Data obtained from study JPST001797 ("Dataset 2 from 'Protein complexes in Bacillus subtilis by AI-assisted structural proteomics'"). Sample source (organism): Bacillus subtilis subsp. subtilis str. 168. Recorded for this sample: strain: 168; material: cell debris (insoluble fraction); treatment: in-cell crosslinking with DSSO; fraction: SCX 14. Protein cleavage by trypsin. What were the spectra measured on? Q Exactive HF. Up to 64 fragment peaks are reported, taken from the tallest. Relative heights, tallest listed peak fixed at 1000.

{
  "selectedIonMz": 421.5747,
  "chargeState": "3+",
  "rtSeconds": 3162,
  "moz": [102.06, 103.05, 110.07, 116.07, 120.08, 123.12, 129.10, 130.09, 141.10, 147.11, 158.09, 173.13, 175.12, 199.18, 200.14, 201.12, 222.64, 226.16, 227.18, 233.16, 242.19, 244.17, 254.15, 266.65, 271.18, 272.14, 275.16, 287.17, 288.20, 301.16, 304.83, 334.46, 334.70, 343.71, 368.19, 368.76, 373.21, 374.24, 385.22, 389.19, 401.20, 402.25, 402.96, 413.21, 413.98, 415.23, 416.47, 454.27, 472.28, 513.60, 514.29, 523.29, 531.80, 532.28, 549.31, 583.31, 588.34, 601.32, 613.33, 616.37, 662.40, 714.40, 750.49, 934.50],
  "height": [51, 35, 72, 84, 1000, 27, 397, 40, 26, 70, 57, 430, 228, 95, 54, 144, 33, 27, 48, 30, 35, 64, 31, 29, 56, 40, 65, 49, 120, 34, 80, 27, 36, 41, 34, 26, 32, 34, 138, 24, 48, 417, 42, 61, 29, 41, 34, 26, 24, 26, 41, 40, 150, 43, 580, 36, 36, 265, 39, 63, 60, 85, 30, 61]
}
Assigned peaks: 147.11 [y1 +K]; 244.17 [y2 +P]; 472.28 [y4 +DI]; 601.32 [y5 +E]; 301.16 [y5 2+]; 714.40 [y6 +L]; 549.31 [b4]; 275.16 [b4 2+]; 662.40 [b5 +L]; 129.10 [y1-H2O]; 130.09 [y1-NH3]; 226.16 [y2-H2O]; 454.27 [y4-H2O]; 583.31 [y5-H2O]; 532.28 [b4-NH3]; 266.65 [b4-NH3 2+]; 102.06 [imm. E]
Shortlist: {"TKRYLEDIPK": "almost certain"}
Modified residues: none
Chemical formula: C57H95N15O17
Backbone bonds with an ion: 5 of 9
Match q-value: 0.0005
From protein: Purine catabolism regulatory protein (pucR, O32138)
Organism: Bacillus subtilis
Order not shown by the fragments: T1-Y4, D7-I8